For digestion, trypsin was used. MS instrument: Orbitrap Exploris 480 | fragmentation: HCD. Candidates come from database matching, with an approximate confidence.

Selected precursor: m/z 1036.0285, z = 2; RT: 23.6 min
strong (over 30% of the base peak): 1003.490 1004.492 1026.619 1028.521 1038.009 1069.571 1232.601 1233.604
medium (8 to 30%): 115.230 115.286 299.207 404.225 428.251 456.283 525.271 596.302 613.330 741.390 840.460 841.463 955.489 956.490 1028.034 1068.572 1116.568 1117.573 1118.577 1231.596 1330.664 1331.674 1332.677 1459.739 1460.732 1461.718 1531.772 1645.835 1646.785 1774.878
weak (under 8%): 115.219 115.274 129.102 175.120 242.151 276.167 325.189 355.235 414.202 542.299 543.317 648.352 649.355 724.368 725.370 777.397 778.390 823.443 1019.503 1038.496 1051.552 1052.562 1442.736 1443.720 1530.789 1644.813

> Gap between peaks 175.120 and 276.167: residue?
The residue mass of threonine (T) is 101.048, which matches the gap of 101.047.

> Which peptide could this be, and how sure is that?
KAVENAQVDIPEEMIQTR
Confidence in the match: high, 99%
Could also be: none close

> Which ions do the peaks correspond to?
1003.49	y8
1068.57	b10
955.49	b9
613.33	b6
741.39	b7
840.46	b8
428.25	b4
1116.57	y9
1231.60	y10
404.23	y3
1330.66	y11
525.27	b5-NH3
299.21	b3
596.30	b6-NH3
175.12	y1
1052.56	b10-NH3 iso1
648.35	y5
823.44	b8-NH3
276.17	y2
777.40	y6
1051.55	b10-NH3
542.30	b5
724.37	b7-NH3
414.20	internal AVEN